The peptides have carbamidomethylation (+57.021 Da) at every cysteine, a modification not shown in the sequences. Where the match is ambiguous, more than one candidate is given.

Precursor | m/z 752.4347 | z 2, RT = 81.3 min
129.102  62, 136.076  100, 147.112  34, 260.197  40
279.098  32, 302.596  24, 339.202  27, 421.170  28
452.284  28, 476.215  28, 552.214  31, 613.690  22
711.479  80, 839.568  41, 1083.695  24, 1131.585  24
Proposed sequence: AAYDMIKPAVAIIK
Chance of being right: 99%
Lower-ranked matches: nothing close
Mods: none
Error: +1.2 ppm
Bonds covered: 7 of 13
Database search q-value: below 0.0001
Protein match: Bifunctional phosphoribosylaminoimidazolecarboxamide formyltransferase/IMP cyclohydrolase (purH, A0ACD4B8Z2)
Matched peaks: 147.112 -> y1 | 260.197 -> y2 | 711.479 -> y7 | 839.568 -> y8 | 1083.695 -> y10 | 421.170 -> b4 | 552.214 -> b5 | 1131.585 -> b11 | 129.102 -> y1-H2O | 279.098 -> YD internal | 339.202 -> PAVA internal | 452.284 -> PAVAI internal | 136.076 -> imm. Y

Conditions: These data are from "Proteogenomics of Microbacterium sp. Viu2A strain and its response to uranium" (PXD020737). The specimen is from Microbacterium sp. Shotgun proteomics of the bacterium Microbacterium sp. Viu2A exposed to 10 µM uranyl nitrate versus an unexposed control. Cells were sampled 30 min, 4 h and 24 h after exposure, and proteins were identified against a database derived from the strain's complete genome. Sample details: strain: Viu2A. Proteolysis: trypsin. MS instrument: Q Exactive HF.